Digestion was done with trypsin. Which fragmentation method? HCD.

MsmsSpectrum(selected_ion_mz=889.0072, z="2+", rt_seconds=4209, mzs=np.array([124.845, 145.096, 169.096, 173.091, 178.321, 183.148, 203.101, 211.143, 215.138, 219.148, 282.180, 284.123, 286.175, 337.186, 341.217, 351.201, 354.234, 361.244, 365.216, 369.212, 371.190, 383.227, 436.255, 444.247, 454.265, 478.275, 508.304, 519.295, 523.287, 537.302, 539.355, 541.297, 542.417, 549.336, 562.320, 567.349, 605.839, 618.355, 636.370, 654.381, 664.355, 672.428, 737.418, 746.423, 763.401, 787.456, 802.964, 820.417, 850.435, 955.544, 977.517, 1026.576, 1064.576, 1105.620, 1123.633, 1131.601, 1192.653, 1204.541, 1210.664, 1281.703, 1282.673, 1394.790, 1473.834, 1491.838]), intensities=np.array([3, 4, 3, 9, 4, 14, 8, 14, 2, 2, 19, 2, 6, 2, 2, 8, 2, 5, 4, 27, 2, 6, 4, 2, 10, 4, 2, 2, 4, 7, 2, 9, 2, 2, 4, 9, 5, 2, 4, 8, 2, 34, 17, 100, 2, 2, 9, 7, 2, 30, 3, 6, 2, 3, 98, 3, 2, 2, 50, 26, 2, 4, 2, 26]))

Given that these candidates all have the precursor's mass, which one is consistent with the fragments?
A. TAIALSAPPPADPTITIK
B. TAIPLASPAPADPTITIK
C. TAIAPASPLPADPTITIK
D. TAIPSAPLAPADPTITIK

B (TAIPLASPAPADPTITIK).

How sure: very high
Assignments: y3+ 361.244; y6+ 672.428; y7+ 787.456; y9+ 955.544; y9++ 478.275; y10+ 1026.576; y11+ 1123.633; y11++ 562.320; y12+ 1210.664; y12++ 605.839; y13+ 1281.703; y14+ 1394.790; y15+ 1491.838; y15++ 746.423; y16++ 802.964; b2+ 173.091; b3+ 286.175; b4+ 383.227; b6+ 567.349; b7+ 654.381; y11-H2O+ 1105.620; y12-H2O+ 1192.653; y15-H2O+ 1473.834; y15-H2O++ 737.418; b4-H2O+ 365.216; b6-H2O+ 549.336; b7-H2O+ 636.370; a2+ 145.096; a6+ 539.355; int. PA 169.096; int. IP-CO 183.148; int. IP 211.143; int. TI 215.138; int. AIP 282.180; int. PAD 284.123; int. PAPA 337.186; int. PLAS 369.212; int. PLASPA 537.302